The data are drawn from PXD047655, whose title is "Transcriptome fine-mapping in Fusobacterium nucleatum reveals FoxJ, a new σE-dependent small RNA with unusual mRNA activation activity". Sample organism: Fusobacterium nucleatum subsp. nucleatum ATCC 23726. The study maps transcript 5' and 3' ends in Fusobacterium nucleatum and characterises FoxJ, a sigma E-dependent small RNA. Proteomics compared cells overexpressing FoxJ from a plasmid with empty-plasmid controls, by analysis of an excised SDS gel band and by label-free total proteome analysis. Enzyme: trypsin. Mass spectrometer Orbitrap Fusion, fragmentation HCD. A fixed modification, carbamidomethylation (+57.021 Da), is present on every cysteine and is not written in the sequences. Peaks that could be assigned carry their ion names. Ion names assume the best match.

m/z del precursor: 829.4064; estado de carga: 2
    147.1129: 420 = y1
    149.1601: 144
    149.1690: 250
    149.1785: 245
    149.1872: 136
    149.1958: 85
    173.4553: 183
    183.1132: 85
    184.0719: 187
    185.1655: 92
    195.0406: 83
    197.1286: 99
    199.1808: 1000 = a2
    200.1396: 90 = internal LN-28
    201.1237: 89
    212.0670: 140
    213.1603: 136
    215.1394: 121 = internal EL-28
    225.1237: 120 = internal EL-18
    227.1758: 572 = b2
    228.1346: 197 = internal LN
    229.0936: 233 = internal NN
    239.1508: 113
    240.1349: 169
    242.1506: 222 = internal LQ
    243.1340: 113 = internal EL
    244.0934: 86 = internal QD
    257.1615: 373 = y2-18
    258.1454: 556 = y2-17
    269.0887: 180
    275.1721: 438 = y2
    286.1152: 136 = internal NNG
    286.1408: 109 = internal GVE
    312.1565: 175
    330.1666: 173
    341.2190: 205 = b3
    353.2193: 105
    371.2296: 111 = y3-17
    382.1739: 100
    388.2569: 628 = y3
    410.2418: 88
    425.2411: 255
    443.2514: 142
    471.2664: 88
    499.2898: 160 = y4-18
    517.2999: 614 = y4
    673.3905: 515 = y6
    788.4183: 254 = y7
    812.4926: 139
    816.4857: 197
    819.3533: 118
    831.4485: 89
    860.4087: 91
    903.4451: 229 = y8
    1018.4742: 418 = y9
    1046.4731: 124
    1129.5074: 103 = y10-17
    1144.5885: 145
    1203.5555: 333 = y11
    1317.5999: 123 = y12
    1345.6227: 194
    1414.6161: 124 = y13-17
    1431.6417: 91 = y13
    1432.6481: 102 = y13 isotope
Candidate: ILNNGQDDDGVELQK
Match confidence: 99%
Mods: none
Calculated monoisotopic mass: 1656.7955 Da
Mass error: +1.7 ppm
Explained intensity: 65%
Cleavages seen: 11 of 14
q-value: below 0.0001
Source protein: ATP-dependent Clp protease ATP-binding subunit ClpX (clpX, Q8RHJ9)
Protein's organism: Fusobacterium nucleatum
Precursor neutral mass: 1656.798 Da
Order taken from the database: G5-Q6, G10-V11